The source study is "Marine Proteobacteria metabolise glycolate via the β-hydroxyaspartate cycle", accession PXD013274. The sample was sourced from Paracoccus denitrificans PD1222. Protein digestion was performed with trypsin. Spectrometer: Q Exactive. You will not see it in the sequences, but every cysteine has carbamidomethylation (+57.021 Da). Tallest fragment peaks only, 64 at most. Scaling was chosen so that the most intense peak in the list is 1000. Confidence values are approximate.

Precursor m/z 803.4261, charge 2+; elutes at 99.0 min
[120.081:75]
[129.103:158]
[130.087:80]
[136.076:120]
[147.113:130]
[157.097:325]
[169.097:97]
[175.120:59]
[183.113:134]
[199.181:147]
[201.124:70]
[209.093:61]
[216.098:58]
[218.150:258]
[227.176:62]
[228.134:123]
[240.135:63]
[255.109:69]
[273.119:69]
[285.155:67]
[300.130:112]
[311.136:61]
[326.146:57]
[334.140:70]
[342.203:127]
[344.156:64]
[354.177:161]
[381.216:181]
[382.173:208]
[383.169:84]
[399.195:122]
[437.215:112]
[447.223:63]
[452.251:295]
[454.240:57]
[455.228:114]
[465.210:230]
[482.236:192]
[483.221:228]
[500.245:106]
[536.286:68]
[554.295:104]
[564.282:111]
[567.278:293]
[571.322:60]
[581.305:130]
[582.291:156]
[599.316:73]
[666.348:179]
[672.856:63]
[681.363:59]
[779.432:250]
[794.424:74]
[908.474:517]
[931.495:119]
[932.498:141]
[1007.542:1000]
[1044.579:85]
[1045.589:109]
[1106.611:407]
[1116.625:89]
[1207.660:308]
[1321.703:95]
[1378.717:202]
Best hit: VGAGNTVVELVDAYAK
P(correct): 0.99
Formula: C71H116N18O24
Calculated mass: 1604.8410 Da
Species: Paracoccus denitrificans
Measured neutral mass: 1604.838 Da
Order not shown by the fragments: V1-G2
Matched peaks: 147.113 (y1), 218.150 (y2), 381.216 (y3), 452.251 (y4), 567.278 (y5), 666.348 (y6), 779.432 (y7), 908.474 (y8), 1007.542 (y9), 1106.611 (y10), 1207.660 (y11), 1321.703 (y12), 1378.717 (y13), 157.097 (b2), 228.134 (b3), 285.155 (b4), 399.195 (b5), 500.245 (b6), 599.316 (b7), 130.087 (y1-NH3), 201.124 (y2-NH3), 382.173 (b5-NH3), 482.236 (b6-H2O), 483.221 (b6-NH3), 581.305 (b7-H2O), 582.291 (b7-NH3), 681.363 (b8-NH3), 129.103 (a2), 571.322 (a7), 794.424 (precursor-H2O(2+)), 216.098 (internal-NT), 255.109 (internal-GNT-H2O), 273.119 (internal-GNT), 300.130 (internal-GAGN), 342.203 (internal-VEL), 344.156 (internal-AGNT), 136.076 (immonium Y)